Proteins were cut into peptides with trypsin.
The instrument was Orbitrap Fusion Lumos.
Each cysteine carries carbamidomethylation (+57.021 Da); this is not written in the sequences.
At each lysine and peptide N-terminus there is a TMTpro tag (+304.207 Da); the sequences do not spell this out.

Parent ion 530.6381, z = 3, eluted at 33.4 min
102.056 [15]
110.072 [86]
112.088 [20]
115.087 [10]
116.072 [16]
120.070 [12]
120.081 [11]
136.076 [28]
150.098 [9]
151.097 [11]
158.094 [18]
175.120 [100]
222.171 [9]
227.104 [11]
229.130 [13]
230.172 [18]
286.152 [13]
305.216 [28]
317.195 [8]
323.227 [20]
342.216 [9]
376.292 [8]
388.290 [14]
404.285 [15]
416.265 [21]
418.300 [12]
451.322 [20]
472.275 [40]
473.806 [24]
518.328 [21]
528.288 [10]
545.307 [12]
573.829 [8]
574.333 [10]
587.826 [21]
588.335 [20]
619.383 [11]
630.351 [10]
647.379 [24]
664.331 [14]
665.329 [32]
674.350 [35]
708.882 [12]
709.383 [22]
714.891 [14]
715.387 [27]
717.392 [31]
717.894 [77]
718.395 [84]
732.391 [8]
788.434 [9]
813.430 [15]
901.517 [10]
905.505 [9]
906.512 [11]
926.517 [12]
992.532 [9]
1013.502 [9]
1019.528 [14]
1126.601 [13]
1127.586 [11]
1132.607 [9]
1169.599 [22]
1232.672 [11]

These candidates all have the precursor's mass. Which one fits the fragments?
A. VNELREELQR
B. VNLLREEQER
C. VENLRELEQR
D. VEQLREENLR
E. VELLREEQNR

Candidate A, VNELREELQR. A count of matched b and y ions gives 8 for A, 3 for B, 6 for C, 2 for D and 2 for E.

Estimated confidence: 99%
Assigned peaks:
m/z 175.120: y1
m/z 472.275: y7^2+
m/z 674.350: y5
m/z 305.216: intact tag
m/z 1169.599: y9-NH3
m/z 518.328: b2
m/z 587.826: b7^2+
m/z 416.265: y3
m/z 112.088: Imm-R-NH3
m/z 158.094: y1-NH3
m/z 404.285: b1
m/z 102.056: Imm-E
m/z 813.430: y6-NH3
m/z 286.152: y2-NH3
m/z 545.307: y4
m/z 926.517: y7-NH3
m/z 619.383: a3
m/z 630.351: b3-NH3
m/z 376.292: a1